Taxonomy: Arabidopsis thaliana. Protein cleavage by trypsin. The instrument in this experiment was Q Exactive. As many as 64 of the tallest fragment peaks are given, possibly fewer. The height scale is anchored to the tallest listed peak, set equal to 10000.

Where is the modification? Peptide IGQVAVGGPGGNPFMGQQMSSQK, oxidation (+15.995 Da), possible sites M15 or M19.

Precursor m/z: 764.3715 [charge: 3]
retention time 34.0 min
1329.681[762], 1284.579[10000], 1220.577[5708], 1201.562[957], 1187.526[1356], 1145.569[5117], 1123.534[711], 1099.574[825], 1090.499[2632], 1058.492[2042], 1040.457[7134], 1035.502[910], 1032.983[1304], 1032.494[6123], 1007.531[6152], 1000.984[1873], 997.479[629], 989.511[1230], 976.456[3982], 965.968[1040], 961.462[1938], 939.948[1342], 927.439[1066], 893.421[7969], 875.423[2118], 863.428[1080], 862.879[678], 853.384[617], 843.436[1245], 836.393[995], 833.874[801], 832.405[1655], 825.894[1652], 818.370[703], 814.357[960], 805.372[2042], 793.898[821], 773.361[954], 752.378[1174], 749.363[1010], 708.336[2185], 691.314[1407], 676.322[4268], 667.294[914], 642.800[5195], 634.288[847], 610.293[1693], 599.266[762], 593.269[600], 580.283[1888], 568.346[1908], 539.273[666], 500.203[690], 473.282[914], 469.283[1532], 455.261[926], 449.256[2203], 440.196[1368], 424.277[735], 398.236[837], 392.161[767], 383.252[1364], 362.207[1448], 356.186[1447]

The site is M15: IGQVAVGGPGGNPFM(+15.99)GQQMSSQK. y5 at 580.283, y6 at 708.336 and y8 at 893.421 can be matched with the modification on M15, but not with it on M19.

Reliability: near certain, 99%
Annotation:
| m/z | ion |
|---|---|
| 362.207 | y3 |
| 580.283 | y5 |
| 708.336 | y6 |
| 836.393 | y7 |
| 893.421 | y8 |
| 1040.457 | y9 |
| 1187.526 | y10 |
| 1284.579 | y11 |
| 642.800 | y11++ |
| 805.372 | y15++ |
| 833.874 | y16++ |
| 398.236 | b4 |
| 469.283 | b5 |
| 568.346 | b6 |
| 1007.531 | b12 |
| 691.314 | y6-NH3 |
| 818.370 | y7-H2O |
| 875.423 | y8-H2O |
| 976.456 | y9-CH4SO |
| 1123.534 | y10-CH4SO |
| 1220.577 | y11-CH4SO |
| 634.288 | y11-NH3++ |
| 773.361 | y15-CH4SO++ |
| 853.384 | y17-H2O++ |
| 989.511 | b12-H2O |